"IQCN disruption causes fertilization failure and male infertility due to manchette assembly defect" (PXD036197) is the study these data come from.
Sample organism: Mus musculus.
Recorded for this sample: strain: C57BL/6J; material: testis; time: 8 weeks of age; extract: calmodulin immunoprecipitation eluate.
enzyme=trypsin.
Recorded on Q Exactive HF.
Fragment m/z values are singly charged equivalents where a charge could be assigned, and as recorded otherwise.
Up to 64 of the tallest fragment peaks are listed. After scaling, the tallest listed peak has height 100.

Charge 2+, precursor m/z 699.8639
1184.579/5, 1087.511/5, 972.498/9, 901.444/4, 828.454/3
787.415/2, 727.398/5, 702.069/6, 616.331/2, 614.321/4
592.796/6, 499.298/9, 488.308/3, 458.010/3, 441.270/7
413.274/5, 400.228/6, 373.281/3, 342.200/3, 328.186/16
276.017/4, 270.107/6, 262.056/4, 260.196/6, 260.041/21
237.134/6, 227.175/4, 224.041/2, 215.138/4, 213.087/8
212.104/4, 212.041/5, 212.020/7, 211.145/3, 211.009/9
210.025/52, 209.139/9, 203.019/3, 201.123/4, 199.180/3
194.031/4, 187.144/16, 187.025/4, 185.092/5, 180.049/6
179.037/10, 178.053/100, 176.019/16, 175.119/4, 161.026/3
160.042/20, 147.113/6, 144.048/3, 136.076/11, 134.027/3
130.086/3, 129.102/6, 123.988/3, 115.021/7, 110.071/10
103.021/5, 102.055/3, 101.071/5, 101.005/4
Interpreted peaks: 175.119 y1 +R, 400.228 y4 +GPA, 499.298 y5 +V, 614.321 y6 +D, 727.398 y7 +L, 828.454 y8 +T, 972.498 y10 +GS, 1184.579 y12 +PD, 592.796 y12^2, 215.138 b2 +TL, 187.144 a2
Candidate: TLPDGSTLDVGPAR (confidence 90%)
Elemental formula: C59H99N17O22 | Monoisotopic mass: 1397.7151 Da | Precursor mass error: -1.3 ppm | Share of listed intensity explained: 13% | Cleavages seen: 8 of 13 | From protein: Beta-centractin (Actr1b, Q8R5C5) | Precursor neutral mass: 1397.713 Da | Peptide ends: one end was not made by the enzyme